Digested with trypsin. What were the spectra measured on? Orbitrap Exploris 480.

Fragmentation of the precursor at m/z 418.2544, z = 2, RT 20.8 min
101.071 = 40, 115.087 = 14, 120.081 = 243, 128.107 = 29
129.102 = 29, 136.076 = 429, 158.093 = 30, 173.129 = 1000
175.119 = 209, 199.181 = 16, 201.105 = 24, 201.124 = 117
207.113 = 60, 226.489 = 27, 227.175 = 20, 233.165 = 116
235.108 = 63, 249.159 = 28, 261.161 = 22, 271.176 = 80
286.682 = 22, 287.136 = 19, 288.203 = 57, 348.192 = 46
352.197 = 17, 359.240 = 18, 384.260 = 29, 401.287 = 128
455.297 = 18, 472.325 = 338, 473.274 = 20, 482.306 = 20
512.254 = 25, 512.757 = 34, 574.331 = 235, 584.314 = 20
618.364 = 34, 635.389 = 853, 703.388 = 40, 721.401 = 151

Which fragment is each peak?
136.076 -> immonium Y; 158.093 -> y(1)-NH3; 173.129 -> a(2); 175.119 -> y(1); 199.181 -> internal LI-CO; 201.124 -> b(2); 207.113 -> internal YA-CO; 227.175 -> internal LI; 235.108 -> internal YA; 271.176 -> y(2)-NH3; 288.203 -> y(2); 348.192 -> internal LYA; 384.260 -> y(3)-NH3; 401.287 -> y(3); 455.297 -> y(4)-NH3; 472.325 -> y(4); 618.364 -> y(5)-NH3; 635.389 -> y(5)

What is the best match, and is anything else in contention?
* SLYALIR: 99%

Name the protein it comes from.
Cell division control protein 53 (CDC53, Q12018), residues 313 to 319.

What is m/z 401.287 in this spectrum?
That's y(3) at m/z 401.287, in other words the last 3 residues (LIR), charge 1+.

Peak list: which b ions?
b2.